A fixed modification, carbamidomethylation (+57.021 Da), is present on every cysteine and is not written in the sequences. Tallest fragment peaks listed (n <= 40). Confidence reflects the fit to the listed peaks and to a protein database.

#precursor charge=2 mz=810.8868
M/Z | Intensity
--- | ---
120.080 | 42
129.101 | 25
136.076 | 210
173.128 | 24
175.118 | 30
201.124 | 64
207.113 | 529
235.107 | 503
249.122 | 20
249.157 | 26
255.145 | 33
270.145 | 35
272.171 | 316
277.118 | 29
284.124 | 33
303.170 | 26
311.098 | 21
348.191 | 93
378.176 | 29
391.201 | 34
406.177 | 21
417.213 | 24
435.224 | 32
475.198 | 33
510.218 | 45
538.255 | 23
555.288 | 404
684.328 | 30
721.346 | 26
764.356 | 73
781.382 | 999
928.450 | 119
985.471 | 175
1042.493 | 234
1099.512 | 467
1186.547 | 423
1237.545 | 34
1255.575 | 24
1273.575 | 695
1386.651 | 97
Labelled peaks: y1 = 175.118, y2 = 272.171, y5 = 555.288, y6 = 684.328, y7 = 781.382, y8 = 928.450, y9 = 985.471, y10 = 1042.493, y11 = 1099.512, y12 = 1186.547, y13 = 1273.575, y14 = 1386.651, b2 = 235.107, b3 = 348.191, b4 = 435.224, y2-NH3 = 255.145, y5-NH3 = 538.255, y7-NH3 = 764.356, y13-H2O = 1255.575, b4-H2O = 417.213, a2 = 207.113, LS-CO internal = 173.128, LS internal = 201.124, PEG internal = 284.124, PEGPE internal = 510.218, imm(F) = 120.080, imm(Y) = 136.076
Suggested sequence: AYLSSGGGFPEGPEPR (99%)
Elemental formula: C72H105N19O24 | Calculated mass: 1619.7580 Da | Matched intensity: 94% | Backbone bonds with an ion: 12 of 15 | Measured neutral mass: 1619.759 Da | Stretches of unproven order: A1-Y2, G12-E14

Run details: Experimental condition: material: cells. Proteins were proteolysed with trypsin. The instrument used was Orbitrap Fusion Lumos.